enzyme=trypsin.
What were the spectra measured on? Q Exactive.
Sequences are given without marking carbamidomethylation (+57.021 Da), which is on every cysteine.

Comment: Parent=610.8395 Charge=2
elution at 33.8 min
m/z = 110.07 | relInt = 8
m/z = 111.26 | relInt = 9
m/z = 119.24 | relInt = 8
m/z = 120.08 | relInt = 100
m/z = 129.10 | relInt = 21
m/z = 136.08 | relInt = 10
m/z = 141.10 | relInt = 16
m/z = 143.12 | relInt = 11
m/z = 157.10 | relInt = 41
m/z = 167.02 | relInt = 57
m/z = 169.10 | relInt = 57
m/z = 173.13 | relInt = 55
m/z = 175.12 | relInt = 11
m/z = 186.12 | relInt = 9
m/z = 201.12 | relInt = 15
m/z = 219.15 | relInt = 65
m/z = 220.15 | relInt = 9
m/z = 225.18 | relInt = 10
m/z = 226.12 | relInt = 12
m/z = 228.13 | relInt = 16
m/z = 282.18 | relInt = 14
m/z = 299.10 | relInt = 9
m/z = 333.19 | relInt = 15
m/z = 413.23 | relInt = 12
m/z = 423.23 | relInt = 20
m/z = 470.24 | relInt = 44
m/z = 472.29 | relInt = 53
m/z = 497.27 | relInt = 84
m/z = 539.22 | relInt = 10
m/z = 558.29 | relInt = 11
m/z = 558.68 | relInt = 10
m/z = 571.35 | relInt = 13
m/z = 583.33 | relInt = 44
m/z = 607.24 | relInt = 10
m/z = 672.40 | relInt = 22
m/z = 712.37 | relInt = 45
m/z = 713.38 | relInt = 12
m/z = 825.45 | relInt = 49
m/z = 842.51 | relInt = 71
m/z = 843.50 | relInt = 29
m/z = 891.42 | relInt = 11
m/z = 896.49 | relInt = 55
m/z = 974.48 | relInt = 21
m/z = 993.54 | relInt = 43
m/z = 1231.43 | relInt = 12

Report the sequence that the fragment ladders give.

Given a precursor m/z of 610.8395 and a charge of 2+, the neutral mass equals 1219.664 Da.

Reading from the C-terminal end, the y series starts at water plus a proton (19.018):
y1 175.12: +156.10 = R
y3 333.19: +158.07 = maybe A + S, or G + T; order not shown
y4 470.24: +137.05 = H
y5 583.33: +113.09 = L/I
y6 712.37: +129.04 = E
y7 825.45: +113.08 = L/I
y8 896.49: +71.04 = A
y9 993.54: +97.05 = P
From the last y ion to the whole peptide (MH+): 227.13 = maybe A + R, or L/I + N, or Q + V; order not shown

Stepping through the b ions from the N-terminus, beginning from a proton (1.007):
b(n) 157.10: +156.09 = maybe R, or G + V; order not shown
b(n) 228.13: +71.03 = A

The steps fix <156.09>APALELH<158.07>R, where a mass stands for residues that they leave open. Each L may be isoleucine.

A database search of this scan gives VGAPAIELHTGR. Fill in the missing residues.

The gap of 156.09 is VG, calculated 156.090.
The gap of 158.07 is TG, calculated 158.069.
The whole peptide comes to 1219.667 Da, against 1219.664 measured.

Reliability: confident
Annotated peaks: y1 (175.12), y3 (333.19), y4 (470.24), y5 (583.33), y6 (712.37), y7 (825.45), y7++ (413.23), y8 (896.49), y9 (993.54), y9++ (497.27), b2 (157.10), b3 (228.13), a2 (129.10), internal-GAP (226.12), internal-PAI (282.18), Imm-H (110.07)